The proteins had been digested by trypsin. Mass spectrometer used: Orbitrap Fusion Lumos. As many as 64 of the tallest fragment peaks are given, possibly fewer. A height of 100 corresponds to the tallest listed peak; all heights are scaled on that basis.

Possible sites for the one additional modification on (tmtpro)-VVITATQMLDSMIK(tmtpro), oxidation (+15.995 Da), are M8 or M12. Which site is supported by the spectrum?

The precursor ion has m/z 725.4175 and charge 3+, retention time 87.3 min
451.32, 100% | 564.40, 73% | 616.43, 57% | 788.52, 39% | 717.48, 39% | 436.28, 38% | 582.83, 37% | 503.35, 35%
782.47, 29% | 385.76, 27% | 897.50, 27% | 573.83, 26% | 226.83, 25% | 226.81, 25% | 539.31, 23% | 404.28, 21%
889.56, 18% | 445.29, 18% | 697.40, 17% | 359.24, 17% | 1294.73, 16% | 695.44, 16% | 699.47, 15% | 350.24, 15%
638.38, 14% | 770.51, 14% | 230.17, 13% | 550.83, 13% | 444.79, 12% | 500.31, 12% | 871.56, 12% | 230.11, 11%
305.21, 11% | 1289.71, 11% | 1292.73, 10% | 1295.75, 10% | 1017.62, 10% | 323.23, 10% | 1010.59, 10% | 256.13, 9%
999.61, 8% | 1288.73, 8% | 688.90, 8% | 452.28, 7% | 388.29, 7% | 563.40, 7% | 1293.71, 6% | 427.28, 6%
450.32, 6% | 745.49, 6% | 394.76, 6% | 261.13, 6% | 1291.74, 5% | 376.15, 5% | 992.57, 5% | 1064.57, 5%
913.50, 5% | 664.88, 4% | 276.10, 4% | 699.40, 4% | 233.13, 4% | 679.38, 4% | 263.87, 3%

The peptide is (tmtpro)-VVITATQM(ox)LDSMIK(tmtpro), with the modification on M8. The ion evidence from y3 at 695.44, y4 at 782.47 and y5 at 897.50 matches a modified M8 and not a modification on M12.

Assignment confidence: 0.99
Peak identities: 451.32: y1, 564.40: y2, 616.43: b3, 788.52: b5, 717.48: b4, 503.35: b2, 782.47: y4, 897.50: y5, 404.28: b1, 889.56: b6, 695.44: y3, 699.47: b4-H2O, 770.51: b5-H2O, 871.56: b6-H2O, 230.11: TQ internal, 305.21: whole tag, 1017.62: b7, 1010.59: y6, 999.61: b7-H2O, 261.13: M(ox)L internal, 376.15: M(ox)LD internal, 992.57: y6-H2O, 276.10: QM(ox) internal, 233.13: M(ox)L-CO internal